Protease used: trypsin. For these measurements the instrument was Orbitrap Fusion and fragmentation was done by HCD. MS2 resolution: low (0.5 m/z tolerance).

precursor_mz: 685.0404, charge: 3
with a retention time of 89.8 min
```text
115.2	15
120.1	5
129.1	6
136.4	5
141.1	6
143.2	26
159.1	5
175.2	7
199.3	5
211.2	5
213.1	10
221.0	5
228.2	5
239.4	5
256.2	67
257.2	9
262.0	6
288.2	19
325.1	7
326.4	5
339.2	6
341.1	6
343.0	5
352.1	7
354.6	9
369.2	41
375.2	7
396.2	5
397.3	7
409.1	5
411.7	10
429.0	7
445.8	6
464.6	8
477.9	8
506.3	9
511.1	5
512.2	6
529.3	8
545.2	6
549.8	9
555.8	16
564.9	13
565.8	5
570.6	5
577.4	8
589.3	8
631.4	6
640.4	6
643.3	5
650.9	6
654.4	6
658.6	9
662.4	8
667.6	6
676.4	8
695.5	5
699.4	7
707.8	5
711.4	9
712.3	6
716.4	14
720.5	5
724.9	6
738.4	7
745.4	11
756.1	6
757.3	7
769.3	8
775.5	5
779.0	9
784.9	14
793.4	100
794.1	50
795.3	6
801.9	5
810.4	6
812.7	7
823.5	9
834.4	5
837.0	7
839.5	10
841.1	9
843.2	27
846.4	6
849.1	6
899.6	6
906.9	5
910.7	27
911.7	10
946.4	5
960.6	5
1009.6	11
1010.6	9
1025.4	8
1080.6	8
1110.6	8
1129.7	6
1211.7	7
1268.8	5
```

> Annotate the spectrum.
| m/z | ion |
|---|---|
| 175.2 | y1 +R |
| 288.2 | y2 +L |
| 375.2 | y3 +S |
| 640.4 | y5 +QH |
| 711.4 | y6 +A |
| 839.5 | y7 +Q |
| 1009.6 | y9 +VA |
| 1080.6 | y10 +A |
| 1211.7 | y11 +M |
| 716.4 | y13++ +YG |
| 793.4 | y15++ +PG |
| 529.3 | y15+++ |
| 843.2 | y16++ +V |
| 899.6 | y17++ +I |
| 143.2 | b1 +[+43.0058]-V |
| 256.2 | b2 +I |
| 369.2 | b3 +I |
| 115.2 | a1 |
| 228.2 | a2 |
| 1010.6 | y9 isotope |

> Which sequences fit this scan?
[+43.0058]-VIIVPGYGMAVAQAQHSLR
Match confidence: probable
Runners-up: none in contention

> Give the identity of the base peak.
The signal at m/z 793.4 corresponds to y15++, namely the last 15 residues (PGYGMAVAQAQHSLR), charge 2+.

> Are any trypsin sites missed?
None.

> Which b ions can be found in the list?
b1, b2 and b3.

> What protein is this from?
NAD(P) transhydrogenase subunit beta (pntB, A0A1S1P869), residues 313 to 331.